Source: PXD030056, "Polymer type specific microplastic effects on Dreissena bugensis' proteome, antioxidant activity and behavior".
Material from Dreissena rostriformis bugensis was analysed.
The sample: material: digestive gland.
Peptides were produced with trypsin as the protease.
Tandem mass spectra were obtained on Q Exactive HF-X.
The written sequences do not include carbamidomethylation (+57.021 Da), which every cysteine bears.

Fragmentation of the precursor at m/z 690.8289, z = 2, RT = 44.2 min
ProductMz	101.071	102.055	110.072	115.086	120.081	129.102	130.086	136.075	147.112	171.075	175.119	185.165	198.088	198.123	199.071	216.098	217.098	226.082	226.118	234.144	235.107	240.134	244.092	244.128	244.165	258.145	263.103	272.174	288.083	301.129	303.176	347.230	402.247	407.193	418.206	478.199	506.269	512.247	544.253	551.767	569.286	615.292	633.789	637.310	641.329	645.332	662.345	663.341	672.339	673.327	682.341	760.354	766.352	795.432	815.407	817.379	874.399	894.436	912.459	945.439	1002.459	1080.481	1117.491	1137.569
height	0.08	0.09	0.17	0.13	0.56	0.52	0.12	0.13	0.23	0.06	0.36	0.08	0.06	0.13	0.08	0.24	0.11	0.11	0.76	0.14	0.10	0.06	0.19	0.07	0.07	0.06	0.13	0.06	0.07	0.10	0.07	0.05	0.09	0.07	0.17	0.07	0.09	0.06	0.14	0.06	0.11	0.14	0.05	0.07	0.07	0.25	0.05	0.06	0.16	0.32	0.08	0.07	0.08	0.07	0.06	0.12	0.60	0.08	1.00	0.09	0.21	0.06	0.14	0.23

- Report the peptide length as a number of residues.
  12 residues long.

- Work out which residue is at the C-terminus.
  Lysine, symbol K.

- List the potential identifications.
  NEPQPSIAHMEK, probability 99%

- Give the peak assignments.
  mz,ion
912.46,y8
129.10,y1-H2O
216.10,a2
147.11,y1
1137.57,y10
244.09,b2
110.07,imm(H)
544.25,y4
615.29,y5
130.09,y1-NH3
226.08,b2-H2O
569.29,y10²⁺
102.06,imm(E)
506.27,int PSIAH
101.07,imm(Q)
407.19,y3
637.31,int PSIAHM
512.25,y9-NH3²⁺
815.41,y7
258.15,y2-H2O

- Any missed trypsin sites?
  Missed cleavages: none.

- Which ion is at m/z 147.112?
  m/z 147.112 is due to y1, that is, the last residue (K), charge 1+.

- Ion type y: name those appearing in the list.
  y1, y3, y4, y5, y7, y8 and y10.